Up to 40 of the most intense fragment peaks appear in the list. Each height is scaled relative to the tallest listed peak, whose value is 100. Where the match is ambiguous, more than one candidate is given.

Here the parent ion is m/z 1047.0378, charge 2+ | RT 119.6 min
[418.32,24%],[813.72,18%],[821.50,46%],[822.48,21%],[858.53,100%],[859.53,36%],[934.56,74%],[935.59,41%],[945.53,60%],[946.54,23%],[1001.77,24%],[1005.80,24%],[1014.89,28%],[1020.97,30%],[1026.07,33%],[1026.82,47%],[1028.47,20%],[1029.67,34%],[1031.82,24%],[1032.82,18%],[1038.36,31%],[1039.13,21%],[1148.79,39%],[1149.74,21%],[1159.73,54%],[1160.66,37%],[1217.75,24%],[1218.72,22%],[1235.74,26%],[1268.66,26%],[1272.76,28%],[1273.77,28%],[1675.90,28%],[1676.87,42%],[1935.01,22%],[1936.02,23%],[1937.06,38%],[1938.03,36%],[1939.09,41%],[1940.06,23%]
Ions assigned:
y7	858.53
y8 +S	945.53
y10 +LT	1159.73
y11 +I	1272.76
y14 +C[Carbamidomethyl]NE	1675.90
b1 +[TMTpro]-I	418.32
b4 +C[Carbamidomethyl]NE	821.50
b5 +I	934.56
b7 +LT	1148.79
b8 +S	1235.74
b12	1676.87
y9-H2O	1028.47
b6-H2O	1029.67
b8-H2O	1217.75
precursor-H2O^2	1038.36
b4 iso1	822.48
y7 iso1	859.53
b5 iso1	935.59
y8 iso1	946.54
b7 iso1	1149.74
y10 iso1	1160.66
y11 iso1	1273.77
Candidates, best first:
1) [TMTpro]-IC[Carbamidomethyl]NEILTSPC[Carbamidomethyl]SPEIR, probability 90%
Modified residues: a TMTpro tag on the N-terminus, carbamidomethylation on C2 and carbamidomethylation on C10
Formula: C82[13C]7H150N22[15N]2O29S2
Precursor error: -0.3 ppm
Neutral mass: 2092.061 Da

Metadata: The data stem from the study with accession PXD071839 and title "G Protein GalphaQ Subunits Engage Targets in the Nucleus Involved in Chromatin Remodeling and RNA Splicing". Species sampled: Homo sapiens. Digestion was done with trypsin. Instrument: Orbitrap Fusion (fragmentation by CID). Fragment masses are of low resolution, good to about 0.5 m/z.